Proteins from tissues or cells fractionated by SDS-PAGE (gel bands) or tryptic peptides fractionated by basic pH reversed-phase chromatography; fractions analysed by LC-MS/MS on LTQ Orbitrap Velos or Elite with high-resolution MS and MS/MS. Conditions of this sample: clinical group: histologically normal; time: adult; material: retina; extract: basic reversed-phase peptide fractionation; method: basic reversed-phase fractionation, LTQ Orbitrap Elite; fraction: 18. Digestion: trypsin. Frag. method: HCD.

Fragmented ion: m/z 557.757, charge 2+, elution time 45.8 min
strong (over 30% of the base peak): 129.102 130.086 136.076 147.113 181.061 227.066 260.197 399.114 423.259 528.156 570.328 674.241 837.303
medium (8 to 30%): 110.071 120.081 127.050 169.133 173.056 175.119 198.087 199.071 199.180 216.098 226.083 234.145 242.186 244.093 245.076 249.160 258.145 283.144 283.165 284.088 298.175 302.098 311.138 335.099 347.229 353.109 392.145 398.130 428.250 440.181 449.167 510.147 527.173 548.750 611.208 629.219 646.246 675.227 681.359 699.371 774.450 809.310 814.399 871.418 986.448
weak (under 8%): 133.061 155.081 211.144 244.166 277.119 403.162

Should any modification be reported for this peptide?
Yes, report deamidation on Q5.

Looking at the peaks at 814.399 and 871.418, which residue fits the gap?
Between the peaks lies a gap of 57.019, matching glycine (G), for which the residue mass is 57.021.

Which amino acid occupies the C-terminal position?
K, that is, lysine.

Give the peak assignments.
  147.113 y1 +K
  260.197 y2 +I
  423.259 y3 +Y
  570.328 y4 +F
  699.371 y5 +Q[Deamidated]
  814.399 y6 +D
  871.418 y7 +G
  986.448 y8 +D
  244.093 b2 +QD
  129.102 y1-H2O
  130.086 y1-NH3
  242.186 y2-H2O
  226.083 b2-H2O
  227.066 b2-NH3
  284.088 b3-NH3
  398.130 b4-H2O
  399.114 b4-NH3
  527.173 b5-H2O
  528.156 b5-NH3
  674.241 b6-H2O
  675.227 b6-NH3
  837.303 b7-H2O
  216.098 a2
  548.750 p-H2O++
  173.056 int DG
  245.076 int DQ[Deamidated]
  277.119 int Q[Deamidated]F
  283.144 int FY-CO
  302.098 int GDQ[Deamidated]
  311.138 int FY
  392.145 int DQ[Deamidated]F
  440.181 int Q[Deamidated]FY
  449.167 int GDQ[Deamidated]F
  120.081 immonium F
  136.076 immonium Y

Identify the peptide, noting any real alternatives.
  QDGDQ[Deamidated]FYIK [0.99]